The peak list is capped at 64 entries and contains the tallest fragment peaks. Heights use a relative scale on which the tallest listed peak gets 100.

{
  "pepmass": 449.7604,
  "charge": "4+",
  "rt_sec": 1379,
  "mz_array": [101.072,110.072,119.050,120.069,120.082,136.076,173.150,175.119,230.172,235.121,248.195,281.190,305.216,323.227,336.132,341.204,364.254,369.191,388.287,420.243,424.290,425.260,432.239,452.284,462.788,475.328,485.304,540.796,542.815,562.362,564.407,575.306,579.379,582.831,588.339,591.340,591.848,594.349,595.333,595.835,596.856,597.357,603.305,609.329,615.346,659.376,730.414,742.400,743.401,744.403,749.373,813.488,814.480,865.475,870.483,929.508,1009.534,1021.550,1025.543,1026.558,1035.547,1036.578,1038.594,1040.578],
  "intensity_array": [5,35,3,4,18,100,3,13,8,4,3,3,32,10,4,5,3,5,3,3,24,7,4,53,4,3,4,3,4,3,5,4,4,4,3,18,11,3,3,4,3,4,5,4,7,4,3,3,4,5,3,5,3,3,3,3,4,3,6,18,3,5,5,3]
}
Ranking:
1) [+304.2071]-FYPDRPHQK[+304.2071] - 0.99
Modifications: a TMTpro tag on the N-terminus and a TMTpro tag on K9
Formula: C71[13C]14H128N18[15N]4O20
Theoretical neutral mass: 1795.0026 Da
Precursor error: +5.5 ppm
Explained intensity: 63%
Bond coverage: 7 of 8
Organism: Mus musculus
Order not shown by the fragments: Q8-K9
Peak identities: 579.379 [y(2)]; 813.488 [y(4)]; 485.304 [y(5)^2]; 542.815 [y(6)^2]; 591.340 [y(7)^2]; 452.284 [b(1)]; 615.346 [b(2)]; 540.796 [b(6)^2]; 609.329 [b(7)^2]; 562.362 [y(2)-NH3]; 582.831 [y(7)-NH3^2]; 424.290 [a(1)]; 235.121 [int PH]; 369.191 [int PDR]; 603.305 [int PDRPH]; 101.072 [imm. Q]; 110.072 [imm. H]; 120.082 [imm. F]; 136.076 [imm. Y]; 305.216 [cleaved tag]

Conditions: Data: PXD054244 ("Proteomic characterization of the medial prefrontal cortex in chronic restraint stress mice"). The analysed material came from Mus musculus. Recorded for this sample: material: medial prefrontal cortex. Peptides were generated by digestion with trypsin. Instrument: Orbitrap Fusion Lumos.